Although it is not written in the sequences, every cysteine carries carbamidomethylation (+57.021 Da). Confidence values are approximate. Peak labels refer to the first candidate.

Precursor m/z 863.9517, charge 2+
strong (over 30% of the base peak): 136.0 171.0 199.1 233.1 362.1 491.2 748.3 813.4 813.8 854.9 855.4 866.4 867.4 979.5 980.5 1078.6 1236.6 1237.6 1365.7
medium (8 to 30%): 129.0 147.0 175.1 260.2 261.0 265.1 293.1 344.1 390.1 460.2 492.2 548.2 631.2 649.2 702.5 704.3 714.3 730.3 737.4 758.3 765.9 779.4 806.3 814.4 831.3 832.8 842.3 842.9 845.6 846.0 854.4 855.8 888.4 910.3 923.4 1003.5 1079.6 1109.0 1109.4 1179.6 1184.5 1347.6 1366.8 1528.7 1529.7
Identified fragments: 147.0 [y(1) +K] | 260.2 [y(2) +L] | 460.2 [y(4) +SL] | 737.4 [y(6) +NY] | 866.4 [y(7) +E] | 979.5 [y(8) +I] | 1078.6 [y(9) +V] | 1179.6 [y(10) +T] | 1236.6 [y(11) +G] | 1365.7 [y(12) +E] | 1528.7 [y(13) +Y] | 813.4 [y(14)++ +P] | 199.1 [b(2) +TP] | 362.1 [b(3) +Y] | 491.2 [b(4) +E] | 548.2 [b(5) +G] | 649.2 [b(6) +T] | 748.3 [b(7) +V] | 129.0 [y(1)-H2O] | 1347.6 [y(12)-H2O] | 344.1 [b(3)-H2O] | 631.2 [b(6)-H2O] | 730.3 [b(7)-H2O] | 171.0 [a(2)] | 854.9 [prec-H2O++] | 136.0 [imm. Y] | 492.2 [b(4) M+1] | 867.4 [y(7) M+1] | 980.5 [y(8) M+1] | 1079.6 [y(9) M+1] | 1237.6 [y(11) M+1] | 1366.8 [y(12) M+1] | 1529.7 [y(13) M+1]
Top candidate: TPYEGTVIENYSLLK, probability 99%
Modified residues: none; Theoretical neutral mass: 1725.8825 Da; Error: +3.7 ppm; Bonds covered: 12 of 14; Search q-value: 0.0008; Residues the ladder does not order: N10-Y11, S12-L13

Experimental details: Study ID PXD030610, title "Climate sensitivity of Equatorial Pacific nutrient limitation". For digestion, trypsin was used. Run on Orbitrap Fusion. Expect fragment mass errors of up to 0.5 m/z.